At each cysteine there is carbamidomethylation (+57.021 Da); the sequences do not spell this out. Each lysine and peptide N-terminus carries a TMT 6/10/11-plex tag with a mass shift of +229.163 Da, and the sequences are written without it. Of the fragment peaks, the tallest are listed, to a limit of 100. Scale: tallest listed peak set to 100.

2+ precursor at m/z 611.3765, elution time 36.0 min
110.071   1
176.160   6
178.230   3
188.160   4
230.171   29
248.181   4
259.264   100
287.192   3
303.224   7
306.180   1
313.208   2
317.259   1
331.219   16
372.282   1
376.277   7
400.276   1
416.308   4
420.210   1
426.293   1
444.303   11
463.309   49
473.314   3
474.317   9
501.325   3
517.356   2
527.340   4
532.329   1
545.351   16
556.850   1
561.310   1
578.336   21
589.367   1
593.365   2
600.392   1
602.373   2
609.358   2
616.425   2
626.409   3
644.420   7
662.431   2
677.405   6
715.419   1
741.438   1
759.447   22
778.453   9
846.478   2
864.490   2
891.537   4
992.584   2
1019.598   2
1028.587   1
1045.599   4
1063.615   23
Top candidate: TITVN[Deamidated]SK 0.99
Modifications: deamidation on N5; Theoretical neutral mass: 1220.7382 Da; Intensity explained: 55%; Cleavages seen: 6 of 6; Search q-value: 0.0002; Protein match: Cell shape-determining protein Mbl (mbl, P39751)
Annotation: y1 at 376.277; y2 at 463.309; y3 at 578.336; y4 at 677.405; y5 at 778.453; y6 at 891.537; b1 at 331.219; b2 at 444.303; b3 at 545.351; b4 at 644.420; b5 at 759.447; b6 at 846.478; y3-NH3 at 561.310; b2-H2O at 426.293; b3-H2O at 527.340; b4-H2O at 626.409; b5-H2O at 741.438; a1 at 303.224; a2 at 416.308; a3 at 517.356; a4 at 616.425; p-H2O^2 at 602.373; whole tag at 230.171

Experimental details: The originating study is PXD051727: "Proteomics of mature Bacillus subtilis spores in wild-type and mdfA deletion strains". Sample: Bacillus subtilis PY79. Sample details: strain: PY79; material: mature spores; extract: high pH reversed-phase peptide fraction; fraction: 4. Proteolysis: trypsin. Spectra were acquired on Orbitrap Fusion.